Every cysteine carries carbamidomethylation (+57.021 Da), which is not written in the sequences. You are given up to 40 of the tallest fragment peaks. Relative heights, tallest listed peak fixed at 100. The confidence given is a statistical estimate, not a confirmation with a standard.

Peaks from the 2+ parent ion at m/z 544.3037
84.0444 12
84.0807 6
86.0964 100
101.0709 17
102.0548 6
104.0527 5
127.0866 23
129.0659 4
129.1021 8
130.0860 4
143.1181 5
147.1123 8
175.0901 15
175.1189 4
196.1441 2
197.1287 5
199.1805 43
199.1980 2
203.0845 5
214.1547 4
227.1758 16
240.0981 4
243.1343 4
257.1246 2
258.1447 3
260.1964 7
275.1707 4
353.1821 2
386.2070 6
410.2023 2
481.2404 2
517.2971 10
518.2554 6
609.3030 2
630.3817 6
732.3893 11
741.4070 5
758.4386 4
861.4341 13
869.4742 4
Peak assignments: [(147.1123, "y1"), (275.1707, "y2"), (518.2554, "y4"), (732.3893, "y6"), (861.4341, "y7"), (227.1758, "b2"), (129.1021, "y1-18"), (130.0860, "y1-17"), (258.1447, "y2-17"), (386.2070, "y3-17"), (199.1805, "a2"), (243.1343, "LE internal"), (257.1246, "QQ internal"), (84.0444, "E-18 immonium"), (84.0807, "K-17 immonium"), (86.0964, "L/I immonium"), (101.0709, "Q immonium"), (102.0548, "E immonium")]
Leading candidate: LLETLDQQK, 99%
Molecular formula: C47H82N12O17 | Mass error: +0.7 ppm | Bonds covered: 5 of 8 | Source protein: Bifunctional protein HldE (hldE, O25529) | Species: Helicobacter pylori | Observed mass: 1086.593 Da

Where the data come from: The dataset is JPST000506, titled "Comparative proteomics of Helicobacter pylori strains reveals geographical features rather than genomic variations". The sample: organism: Helicobacter pylori. Enzyme: trypsin.